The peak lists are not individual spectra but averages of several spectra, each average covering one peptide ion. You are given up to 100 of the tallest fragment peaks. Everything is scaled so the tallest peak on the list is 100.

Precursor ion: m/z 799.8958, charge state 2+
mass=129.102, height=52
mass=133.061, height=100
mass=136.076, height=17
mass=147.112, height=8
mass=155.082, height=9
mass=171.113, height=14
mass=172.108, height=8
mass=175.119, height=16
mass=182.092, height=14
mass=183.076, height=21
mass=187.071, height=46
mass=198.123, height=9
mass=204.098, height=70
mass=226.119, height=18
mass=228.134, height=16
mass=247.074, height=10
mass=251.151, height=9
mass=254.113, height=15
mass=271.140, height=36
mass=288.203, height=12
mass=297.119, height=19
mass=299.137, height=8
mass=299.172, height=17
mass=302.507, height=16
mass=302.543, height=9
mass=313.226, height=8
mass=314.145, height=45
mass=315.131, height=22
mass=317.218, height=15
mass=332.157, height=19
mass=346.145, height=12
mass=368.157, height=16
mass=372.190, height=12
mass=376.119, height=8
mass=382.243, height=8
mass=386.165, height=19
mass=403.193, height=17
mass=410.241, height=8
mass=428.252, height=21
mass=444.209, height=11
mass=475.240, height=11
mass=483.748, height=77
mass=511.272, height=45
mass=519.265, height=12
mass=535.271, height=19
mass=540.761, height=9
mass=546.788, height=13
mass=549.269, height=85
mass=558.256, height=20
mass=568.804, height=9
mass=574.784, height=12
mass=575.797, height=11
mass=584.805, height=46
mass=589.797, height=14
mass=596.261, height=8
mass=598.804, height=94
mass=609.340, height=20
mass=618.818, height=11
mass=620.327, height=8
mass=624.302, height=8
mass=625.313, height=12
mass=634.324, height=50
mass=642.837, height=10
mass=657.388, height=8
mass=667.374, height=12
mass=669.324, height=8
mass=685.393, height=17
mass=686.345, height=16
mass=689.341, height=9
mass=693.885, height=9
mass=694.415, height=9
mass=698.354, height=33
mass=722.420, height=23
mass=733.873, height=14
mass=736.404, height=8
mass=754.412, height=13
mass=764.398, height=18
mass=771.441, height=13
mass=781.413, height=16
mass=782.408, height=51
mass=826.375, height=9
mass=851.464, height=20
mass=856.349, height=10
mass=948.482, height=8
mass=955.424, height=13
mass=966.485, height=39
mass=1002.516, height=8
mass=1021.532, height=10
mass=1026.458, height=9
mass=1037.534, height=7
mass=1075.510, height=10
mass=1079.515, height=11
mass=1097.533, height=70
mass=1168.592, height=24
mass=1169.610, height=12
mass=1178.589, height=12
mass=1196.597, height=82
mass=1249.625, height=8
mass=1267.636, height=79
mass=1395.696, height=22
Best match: KIETHLEDMVAQAN - 0.99
Calculated monoisotopic mass: 1597.7770 Da
Intensity explained: 60%
Protein: Protein YdgA (ydgA, P77804)
Protein positions: 28-41
Residues the ladder does not order: K1-H5
Labelled peaks:
mz,ion
133.061,y1
171.113,internal VA
187.071,y2-NH3
204.098,y2
247.074,internal DM
251.151,internal HL
271.140,internal AQA
299.172,internal VAQ
314.145,y3-H2O
315.131,y3-NH3
332.157,y3
346.145,internal DMV
368.157,internal ETH
376.119,internal EDM
386.165,y4-NH3
403.193,y4
475.240,b8-NH3++
483.748,b8++
540.761,b9-NH3++
549.269,b9++
589.797,b10-H2O++
598.804,b10++
609.340,b5
625.313,b11-H2O++
634.324,b11++
689.341,b12-H2O++
698.354,b12++
722.420,b6
733.873,b13++
851.464,b7
948.482,b8-H2O
966.485,b8
1079.515,b9-H2O
1097.533,b9
1168.592,a10
1169.610,a10 isotope
1178.589,b10-H2O
1196.597,b10
1249.625,b11-H2O
1267.636,b11
1395.696,b12

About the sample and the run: The sample is from Escherichia coli. Method used for fragmentation: HCD.